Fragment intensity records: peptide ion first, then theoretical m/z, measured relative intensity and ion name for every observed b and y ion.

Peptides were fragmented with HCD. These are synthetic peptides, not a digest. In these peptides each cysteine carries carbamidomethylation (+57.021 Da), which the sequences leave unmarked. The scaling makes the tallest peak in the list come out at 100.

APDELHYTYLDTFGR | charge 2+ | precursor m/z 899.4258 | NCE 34
1135.542 -> 100 <y9>
972.479 -> 78 <y8>
1272.601 -> 71 <y10>
480.257 -> 58 <y4>
413.167 -> 34 <b4>
871.431 -> 25 <y7>
663.310 -> 21 <b6>
636.804 -> 17 <y10++>
526.251 -> 14 <b5>
284.124 -> 13 <b3>
708.367 -> 13 <y6>
595.283 -> 12 <y5>
1385.685 -> 12 <y11>
175.119 -> 12 <y1>
826.373 -> 11 <b7>
1629.754 -> 10 <y13>
863.907 -> 8 <y14++>
169.097 -> 6 <b2>
379.209 -> 6 <y3>
232.140 -> 5 <y2>
1514.727 -> 4 <y12>
1318.595 -> 3 <b11>
927.421 -> 3 <b8>
757.867 -> 3 <y12++>
1090.484 -> 2 <b9>
1203.568 -> 2 <b10>
693.346 -> 2 <y11++>
815.381 -> 2 <y13++>

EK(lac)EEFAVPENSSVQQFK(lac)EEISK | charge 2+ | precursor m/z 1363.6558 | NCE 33
1821.886 -> 100 <y15>
459.209 -> 44 <b3>
330.166 -> 44 <b2>
805.430 -> 32 <y6>
806.357 -> 28 <b6>
905.425 -> 27 <b7>
1394.716 -> 21 <y11>
605.314 -> 19 <y5>
952.499 -> 18 <y7>
1208.616 -> 17 <y9>
234.145 -> 14 <y2>

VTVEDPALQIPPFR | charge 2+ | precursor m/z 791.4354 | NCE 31
201.123 -> 100 <b2>
175.119 -> 82 <y1>
1038.609 -> 74 <y9>
516.293 -> 55 <y4>
300.192 -> 20 <b3>
544.261 -> 19 <b5>
1381.747 -> 18 <y12>
1282.679 -> 18 <y11>
429.234 -> 16 <b4>
870.520 -> 12 <y7>
757.436 -> 8 <y6>
1260.683 -> 8 <b12>
741.901 -> 7 <y13++>
629.377 -> 7 <y5>
825.435 -> 6 <b8>
953.494 -> 4 <b9>
1153.636 -> 4 <y10>
1066.578 -> 3 <b10>

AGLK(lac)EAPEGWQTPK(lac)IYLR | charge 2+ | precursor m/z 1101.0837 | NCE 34
1559.822 -> 100 <y12>
861.519 -> 37 <y6>
175.119 -> 29 <y1>
1333.726 -> 25 <y10>
1630.859 -> 20 <y13>
1090.625 -> 19 <y8>
962.567 -> 18 <y7>
451.266 -> 14 <y3>
442.266 -> 12 <b4>
642.346 -> 11 <b6>
288.203 -> 10 <y2>
1276.705 -> 10 <y9>
1759.901 -> 10 <y14>
571.309 -> 9 <b5>
1462.769 -> 7 <y11>
242.150 -> 6 <b3>
564.350 -> 5 <y4>

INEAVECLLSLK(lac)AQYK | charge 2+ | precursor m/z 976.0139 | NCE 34
357.177 -> 100 <b3>
428.214 -> 80 <b4>
228.134 -> 78 <b2>
509.272 -> 72 <y4>
909.504 -> 46 <y7>
147.113 -> 46 <y1>
709.388 -> 43 <y5>
822.472 -> 27 <y6>
1022.588 -> 25 <y8>
527.282 -> 24 <b5>
310.176 -> 19 <y2>
438.235 -> 19 <y3>

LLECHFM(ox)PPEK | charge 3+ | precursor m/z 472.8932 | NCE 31
147.113 -> 100 <y1>
373.208 -> 47 <y3>
470.261 -> 45 <y4>
451.215 -> 36 <y7++>
227.175 -> 28 <b2>
764.365 -> 18 <y6>
276.155 -> 15 <y2>
901.424 -> 13 <y7>
187.108 -> 12 <y3++>
522.736 -> 6 <b8++>
356.218 -> 4 <b3>
516.249 -> 3 <b4>
947.411 -> 1 <b7>